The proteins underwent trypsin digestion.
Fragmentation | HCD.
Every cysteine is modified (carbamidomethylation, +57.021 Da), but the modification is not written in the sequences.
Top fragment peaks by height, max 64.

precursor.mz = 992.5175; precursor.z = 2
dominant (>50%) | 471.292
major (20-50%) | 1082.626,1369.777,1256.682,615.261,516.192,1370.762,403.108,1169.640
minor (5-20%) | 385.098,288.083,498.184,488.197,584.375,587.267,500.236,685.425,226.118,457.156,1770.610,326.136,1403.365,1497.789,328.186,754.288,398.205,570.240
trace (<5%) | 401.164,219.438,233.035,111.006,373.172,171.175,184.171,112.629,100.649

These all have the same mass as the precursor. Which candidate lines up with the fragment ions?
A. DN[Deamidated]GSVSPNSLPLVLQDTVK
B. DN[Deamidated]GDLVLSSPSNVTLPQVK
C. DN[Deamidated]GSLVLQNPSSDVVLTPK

(B)

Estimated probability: 99%
Peak identities: {"226.12": "internal-PQ", "288.08": "b3", "328.19": "internal-DLV", "385.10": "b4-18", "398.21": "internal-PSNV", "401.16": "internal-N[Deamidated]GDL", "403.11": "b4", "471.29": "y4", "488.20": "a5", "498.18": "b5-18", "516.19": "b5", "584.38": "y5", "587.27": "a6", "615.26": "b6", "685.43": "y6", "1082.63": "y10", "1169.64": "y11", "1256.68": "y12", "1369.78": "y13"}